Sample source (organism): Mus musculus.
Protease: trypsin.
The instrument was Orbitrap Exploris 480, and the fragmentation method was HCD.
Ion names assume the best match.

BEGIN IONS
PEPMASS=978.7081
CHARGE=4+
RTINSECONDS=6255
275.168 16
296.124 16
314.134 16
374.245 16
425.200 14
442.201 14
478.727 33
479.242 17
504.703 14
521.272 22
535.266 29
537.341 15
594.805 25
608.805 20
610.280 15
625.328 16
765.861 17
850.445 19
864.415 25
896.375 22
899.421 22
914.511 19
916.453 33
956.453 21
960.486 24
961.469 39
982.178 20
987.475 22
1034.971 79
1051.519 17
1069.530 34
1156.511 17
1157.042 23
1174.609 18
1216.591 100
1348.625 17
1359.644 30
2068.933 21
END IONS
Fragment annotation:
y2: 275.168
y3: 374.245
y8: 916.453
y9: 987.475
y11: 1359.644
y18: 2068.933
y18^2+: 1034.971
y21^2+: 1156.511
y25^2+: 1348.625
y25^3+: 899.421
b8: 956.453
b8^2+: 478.727
b9: 1069.530
b9^2+: 535.266
b10: 1216.591
b10^2+: 608.805
b9-H2O: 1051.519
b16-NH3^2+: 864.415
PDT-H2O internal: 296.124
PDT internal: 314.134
Ranking: {"KAVEFHEDLFPDTAGSVPASDAHMWWAGDNQQVQK": 0.90}
Modified residues: none
Formula: C174H251N47O55S
Precursor mass error: +0.6 ppm
Cleavages seen: 10 of 34
Protein match: Coronin-7 (Coro7, Q9D2V7)
Precursor neutral mass: 3910.803 Da
Order not fixed by the main ion series: K1-D8, P11-A14, G15-V17, P18-M24, G28-Q32, Q34-K35